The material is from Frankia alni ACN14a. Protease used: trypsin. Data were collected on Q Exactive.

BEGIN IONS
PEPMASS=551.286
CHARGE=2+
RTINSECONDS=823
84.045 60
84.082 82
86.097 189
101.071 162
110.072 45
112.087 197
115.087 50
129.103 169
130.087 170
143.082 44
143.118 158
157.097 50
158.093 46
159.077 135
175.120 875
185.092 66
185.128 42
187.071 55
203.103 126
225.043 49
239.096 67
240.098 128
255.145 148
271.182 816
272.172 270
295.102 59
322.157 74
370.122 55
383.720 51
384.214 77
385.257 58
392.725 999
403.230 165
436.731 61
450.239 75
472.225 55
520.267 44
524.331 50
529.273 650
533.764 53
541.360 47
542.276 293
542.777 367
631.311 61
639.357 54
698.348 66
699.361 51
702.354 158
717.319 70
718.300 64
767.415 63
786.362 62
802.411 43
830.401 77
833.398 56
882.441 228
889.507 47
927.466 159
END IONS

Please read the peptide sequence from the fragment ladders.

Converting the precursor at m/z 551.286 (2+) to neutral mass gives 1100.557 Da.

The y ions, taken from the C-terminus, build up from water plus a proton (19.018):
y1 175.120: +156.102 = R
y2 272.172: +97.052 = P
y3 385.257: +113.085 = L/I
y4 541.360: +156.103 = R
Between the last y ion and the whole peptide (MH+): 560.20 = residues left unassigned

The b series goes from the N-terminus, and its starting value is a proton (1.007):
b2 203.103: +202.096 = perhaps A + M, or T + T (order unknown)
b? 717.319: +514.216 = residues left unassigned
b? 830.401: +113.082 = L/I
Gap from the last b ion to MH+ - H2O: 253.15 = perhaps P + R (order unknown)

The complement of y 541.360 lies 358.11 from b 203.103: residues left unassigned

What the steps support is <gap 202.096><gap 358.11>RLPR; they leave the rest open. L is written for L/I.

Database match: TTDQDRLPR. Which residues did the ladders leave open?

TT accounts for the 202.096 gap (calc. 202.095).
DQD accounts for the 358.11 gap (calc. 358.112).
Peptide mass: 1100.557 Da (calculated).

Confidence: confident, 99%
Identified fragments: 84.045 is imm. Q-NH3, 86.097 is imm. L/I, 101.071 is imm. Q, 112.087 is imm. R-NH3, 158.093 is y1-NH3, 175.120 is y1, 185.092 is b2-H2O, 203.103 is b2, 255.145 is y2-NH3, 271.182 is y4++, 272.172 is y2, 383.720 is y6-H2O++, 384.214 is y6-NH3++, 385.257 is y3, 392.725 is y6++, 450.239 is y7++, 524.331 is y4-NH3, 541.360 is y4, 542.276 is prec-H2O++, 542.777 is prec-NH3++, 639.357 is y5-NH3, 717.319 is b6, 767.415 is y6-NH3, 802.411 is a7, 830.401 is b7, 882.441 is y7-NH3